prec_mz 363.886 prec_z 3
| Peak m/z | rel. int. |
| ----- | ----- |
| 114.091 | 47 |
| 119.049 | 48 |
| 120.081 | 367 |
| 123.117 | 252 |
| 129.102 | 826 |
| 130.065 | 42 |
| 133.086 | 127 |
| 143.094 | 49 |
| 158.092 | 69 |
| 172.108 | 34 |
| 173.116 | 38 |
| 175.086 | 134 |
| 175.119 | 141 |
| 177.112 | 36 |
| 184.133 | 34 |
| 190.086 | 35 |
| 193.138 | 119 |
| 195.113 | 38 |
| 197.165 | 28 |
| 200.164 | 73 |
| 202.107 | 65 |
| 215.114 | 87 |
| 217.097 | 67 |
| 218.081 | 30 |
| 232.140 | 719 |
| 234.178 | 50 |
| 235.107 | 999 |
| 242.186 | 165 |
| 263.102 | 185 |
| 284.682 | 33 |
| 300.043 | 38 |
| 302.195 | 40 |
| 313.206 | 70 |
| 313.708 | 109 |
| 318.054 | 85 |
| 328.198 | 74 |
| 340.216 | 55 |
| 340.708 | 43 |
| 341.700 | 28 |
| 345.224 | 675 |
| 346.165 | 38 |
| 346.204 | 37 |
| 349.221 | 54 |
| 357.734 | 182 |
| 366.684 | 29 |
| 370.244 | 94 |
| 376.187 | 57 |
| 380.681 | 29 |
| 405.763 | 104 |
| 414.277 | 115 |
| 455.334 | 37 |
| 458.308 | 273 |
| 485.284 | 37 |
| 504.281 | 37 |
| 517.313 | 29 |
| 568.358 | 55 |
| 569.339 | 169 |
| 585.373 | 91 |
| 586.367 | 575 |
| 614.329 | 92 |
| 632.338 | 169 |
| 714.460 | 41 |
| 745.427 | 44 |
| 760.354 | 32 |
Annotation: 175.119: y1 +R | 232.140: y2 +G | 345.224: y3 +I | 173.116: y3^2+ | 458.308: y4 +I | 586.367: y5 +Q | 714.460: y6 +K | 357.734: y6^2+ | 414.277: y7^2+ +L | 263.102: b2 +DF | 376.187: b3 +L | 504.281: b4 +K | 632.338: b5 +Q | 745.427: b6 +I | 158.092: y1-NH3 | 215.114: y2-NH3 | 328.198: y3-NH3 | 569.339: y5-NH3 | 349.221: y6-NH3^2+ | 405.763: y7-NH3^2+ | 614.329: b5-H2O | 235.107: a2 | 242.186: LK internal | 370.244: LKQ internal | 517.313: FLKQ internal | 120.081: imm. F
Possible identities:
#1 DFLKQIIGR (confidence 99%)
PTMs: none
Bond coverage: 7 of 8
Protein match: U6 snRNA-associated Sm-like protein LSm6 (LSM6, P62312)
Residues: 10-18
Protein's organism: Homo sapiens
Residues whose order the peaks leave open: D1-F2

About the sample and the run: Origin (species): Homo sapiens. Experimental condition: strain: LP-1; material: cell line MHC class I immunopeptides; extract: sequential acetonitrile elution (mix). Sample preparation did not include digestion with a protease. The peptide ions were fragmented by HCD; the mass spectrometer was Q Exactive.